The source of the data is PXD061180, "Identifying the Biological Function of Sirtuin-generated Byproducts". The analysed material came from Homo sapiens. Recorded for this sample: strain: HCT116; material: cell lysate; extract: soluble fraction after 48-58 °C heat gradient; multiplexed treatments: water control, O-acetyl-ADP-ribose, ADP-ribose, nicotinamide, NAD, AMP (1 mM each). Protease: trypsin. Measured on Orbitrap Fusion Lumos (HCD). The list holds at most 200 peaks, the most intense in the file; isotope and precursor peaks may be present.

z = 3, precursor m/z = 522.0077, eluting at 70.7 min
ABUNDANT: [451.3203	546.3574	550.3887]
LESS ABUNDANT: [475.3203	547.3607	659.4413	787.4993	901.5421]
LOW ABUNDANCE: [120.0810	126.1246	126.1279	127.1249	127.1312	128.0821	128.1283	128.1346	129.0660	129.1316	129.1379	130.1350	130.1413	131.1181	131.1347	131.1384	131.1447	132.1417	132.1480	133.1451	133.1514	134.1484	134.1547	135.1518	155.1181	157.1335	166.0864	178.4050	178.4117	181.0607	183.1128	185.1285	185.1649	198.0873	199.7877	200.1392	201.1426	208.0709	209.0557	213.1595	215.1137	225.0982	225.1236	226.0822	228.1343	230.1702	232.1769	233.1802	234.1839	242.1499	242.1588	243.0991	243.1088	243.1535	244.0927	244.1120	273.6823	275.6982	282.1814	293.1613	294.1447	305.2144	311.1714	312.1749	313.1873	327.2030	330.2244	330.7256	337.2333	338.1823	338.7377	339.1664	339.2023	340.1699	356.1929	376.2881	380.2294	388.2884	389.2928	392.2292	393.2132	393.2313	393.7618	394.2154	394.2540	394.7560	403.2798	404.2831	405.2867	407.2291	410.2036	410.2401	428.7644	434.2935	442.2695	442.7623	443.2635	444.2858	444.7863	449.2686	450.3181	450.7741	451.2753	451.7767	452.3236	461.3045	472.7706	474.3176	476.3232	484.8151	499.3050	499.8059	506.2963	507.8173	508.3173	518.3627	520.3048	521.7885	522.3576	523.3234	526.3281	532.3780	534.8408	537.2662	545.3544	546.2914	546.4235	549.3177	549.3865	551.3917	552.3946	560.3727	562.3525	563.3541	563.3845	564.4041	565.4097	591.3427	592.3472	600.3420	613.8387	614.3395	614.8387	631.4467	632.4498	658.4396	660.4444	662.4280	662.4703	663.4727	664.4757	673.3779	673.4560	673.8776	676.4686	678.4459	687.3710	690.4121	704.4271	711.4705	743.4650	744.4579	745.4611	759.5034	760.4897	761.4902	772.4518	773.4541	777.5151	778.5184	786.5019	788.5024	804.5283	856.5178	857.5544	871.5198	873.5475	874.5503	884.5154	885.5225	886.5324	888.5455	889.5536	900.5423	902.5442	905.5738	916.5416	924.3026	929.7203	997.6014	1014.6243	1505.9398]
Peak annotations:
126.12  tag reporter
126.13  tag reporter
127.12  tag reporter
127.13  tag reporter
128.13  tag reporter
128.13  tag reporter
129.13  tag reporter
129.14  tag reporter
130.14  tag reporter
130.14  tag reporter
131.13  tag reporter
131.14  tag reporter
131.14  tag reporter
132.14  tag reporter
132.15  tag reporter
133.15  tag reporter
133.15  tag reporter
134.15  tag reporter
134.15  tag reporter
135.15  tag reporter
157.13  internal-AL-28
185.13  internal-AL
185.16  internal-LV-28
200.14  internal-NL-28
201.14  internal-NL-28 isotope
213.16  internal-LV
215.11  internal-QN-28
228.13  internal-NL
242.15  internal-LQ
243.11  internal-QN
244.11  internal-QN isotope
275.70  y2^2
305.21  whole tag
313.19  internal-ALQ
327.20  internal-NLV
356.19  internal-LQN
376.29  a1
404.28  b1
405.29  b1 isotope
434.29  y1-17
451.32  y1
452.32  y1 isotope
475.32  b2
476.32  b2 isotope
518.36  a3
532.38  y2-18
545.35  y7^2
546.36  b3
547.36  b3 isotope
550.39  y2
551.39  y2 isotope
552.39  y2 2nd isotope
631.45  a4
632.45  a4 isotope
659.44  b4
660.44  b4 isotope
663.47  y3
664.48  y3 isotope
759.50  y4-18
760.49  y4-17
761.49  y4-17 isotope
777.52  y4
778.52  y4 isotope
787.50  b5
788.50  b5 isotope
873.55  a6
874.55  a6 isotope
884.52  b6-17
885.52  b6-17 isotope
886.53  b6-17 2nd isotope
888.55  y5-17
889.55  y5-17 isotope
901.54  b6
902.54  b6 isotope
905.57  y5
997.60  b7-17
1014.62  b7
Likeliest peptide: [TMTpro]-VAALQNLVK[TMTpro]
ID confidence: confident
Runners-up: none
Modifications: a TMTpro tag on the N-terminus and a TMTpro tag on K9 | Chemical formula: C59[13C]14H128N14[15N]4O18 | Theoretical neutral mass: 1563.0005 Da | Share of listed intensity explained: 79% | Protein: Importin subunit beta-1 (KPNB1, Q14974) | Protein positions: 235-243 | Order taken from the database: none